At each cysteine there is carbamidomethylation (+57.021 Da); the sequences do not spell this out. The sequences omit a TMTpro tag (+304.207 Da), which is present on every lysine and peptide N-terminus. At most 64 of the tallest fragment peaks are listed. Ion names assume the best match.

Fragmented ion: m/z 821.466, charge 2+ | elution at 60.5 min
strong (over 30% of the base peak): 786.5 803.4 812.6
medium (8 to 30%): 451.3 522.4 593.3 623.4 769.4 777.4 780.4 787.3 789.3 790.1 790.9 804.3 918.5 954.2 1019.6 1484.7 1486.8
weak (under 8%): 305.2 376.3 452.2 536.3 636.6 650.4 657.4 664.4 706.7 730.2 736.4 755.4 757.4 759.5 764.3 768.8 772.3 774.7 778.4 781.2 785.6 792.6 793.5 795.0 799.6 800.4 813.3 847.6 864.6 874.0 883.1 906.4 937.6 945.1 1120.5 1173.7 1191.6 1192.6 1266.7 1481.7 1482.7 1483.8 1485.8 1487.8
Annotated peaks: [(451.3, "y1"), (522.4, "y2"), (623.4, "y3"), (736.4, "y4"), (864.6, "y5"), (1266.7, "y8"), (376.3, "b1"), (536.3, "b2"), (650.4, "b3"), (778.4, "b4"), (906.4, "b5"), (1019.6, "b6"), (1120.5, "b7"), (1191.6, "b8"), (847.6, "y5-NH3"), (1173.7, "b8-H2O"), (812.6, "p-H2O 2+"), (452.2, "y1 M+1"), (1192.6, "b8 M+1")]
Sequence: ACNQQLTAK
Reliability: almost certain
Monoisotopic mass: 1640.9165 Da
Matched intensity: 27%
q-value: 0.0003
From protein: Separin (ESPL1, Q14674)
Protein positions: 56-64
Residues the ladder does not order: none

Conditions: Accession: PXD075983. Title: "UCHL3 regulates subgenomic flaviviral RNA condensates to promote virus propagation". Origin (species): Homo sapiens. Biotin-labelled proteins captured on streptavidin magnetic beads, eluted by boiling, digested, TMT labelled, peptides fractionated; LC-MS/MS on Q Exactive Orbitrap. The sample: strain: HEK293; material: streptavidin pulldown of cell lysate; extract: biotinylated proteins (BASU proximity labelling, streptavidin enrichment); mixed conditions: ZIKV sfRNA-BoxB or control RNA motif, Zika virus or mock infection. Digestion enzyme: trypsin. Mass spectrometer Q Exactive HF, fragmentation CID. Fragments were measured at unit resolution, so match them within 0.5 m/z.